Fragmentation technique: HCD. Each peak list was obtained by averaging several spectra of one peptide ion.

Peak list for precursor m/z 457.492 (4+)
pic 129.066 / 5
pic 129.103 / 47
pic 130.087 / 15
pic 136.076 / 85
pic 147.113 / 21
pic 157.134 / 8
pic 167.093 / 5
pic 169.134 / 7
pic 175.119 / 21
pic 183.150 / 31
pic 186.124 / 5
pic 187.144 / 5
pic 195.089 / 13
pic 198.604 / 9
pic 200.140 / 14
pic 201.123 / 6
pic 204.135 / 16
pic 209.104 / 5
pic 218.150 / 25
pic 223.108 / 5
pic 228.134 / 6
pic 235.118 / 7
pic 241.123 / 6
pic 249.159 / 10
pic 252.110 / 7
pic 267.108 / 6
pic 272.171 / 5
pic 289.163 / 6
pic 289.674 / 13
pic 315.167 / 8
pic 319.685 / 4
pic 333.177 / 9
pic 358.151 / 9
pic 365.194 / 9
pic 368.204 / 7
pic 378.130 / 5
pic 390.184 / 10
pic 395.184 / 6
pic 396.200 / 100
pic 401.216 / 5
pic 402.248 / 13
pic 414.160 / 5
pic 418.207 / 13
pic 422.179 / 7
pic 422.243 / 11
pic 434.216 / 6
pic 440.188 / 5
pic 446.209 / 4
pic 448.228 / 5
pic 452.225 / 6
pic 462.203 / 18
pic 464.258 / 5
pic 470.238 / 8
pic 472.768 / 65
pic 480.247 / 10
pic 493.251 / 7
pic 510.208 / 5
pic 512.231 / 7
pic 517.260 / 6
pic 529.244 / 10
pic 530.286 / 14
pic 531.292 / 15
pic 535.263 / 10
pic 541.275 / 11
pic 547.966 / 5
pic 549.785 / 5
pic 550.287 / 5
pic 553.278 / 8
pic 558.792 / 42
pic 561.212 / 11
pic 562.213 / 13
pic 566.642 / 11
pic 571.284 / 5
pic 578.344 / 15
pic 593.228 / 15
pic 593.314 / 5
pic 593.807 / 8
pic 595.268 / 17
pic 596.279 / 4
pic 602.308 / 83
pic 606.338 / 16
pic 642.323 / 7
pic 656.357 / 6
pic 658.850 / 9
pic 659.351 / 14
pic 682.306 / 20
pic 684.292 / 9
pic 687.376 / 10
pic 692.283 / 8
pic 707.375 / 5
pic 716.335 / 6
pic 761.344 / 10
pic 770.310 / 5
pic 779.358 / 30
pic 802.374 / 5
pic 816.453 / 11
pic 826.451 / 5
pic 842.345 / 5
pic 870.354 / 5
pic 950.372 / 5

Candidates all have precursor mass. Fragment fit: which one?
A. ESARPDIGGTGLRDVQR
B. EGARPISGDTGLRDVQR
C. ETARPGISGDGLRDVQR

Answer: B

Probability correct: 99%
Peaks accounted for:
  175.119 y1
  402.248 y3
  422.243 y7(2+)
  472.768 y8(2+)
  530.286 y9(2+)
  558.792 y10(2+)
  602.308 y11(2+)
  658.850 y12(2+)
  707.375 y13(2+)
  566.642 y16(3+)
  826.451 y7-NH3
  464.258 y8-NH3(2+)
  549.785 y10-H2O(2+)
  396.200 b4-H2O
  198.604 b4-H2O(2+)
  493.251 b5-H2O
  606.338 b6-H2O
  550.287 y10-H2O(2+) isotope
  659.351 y12(2+) isotope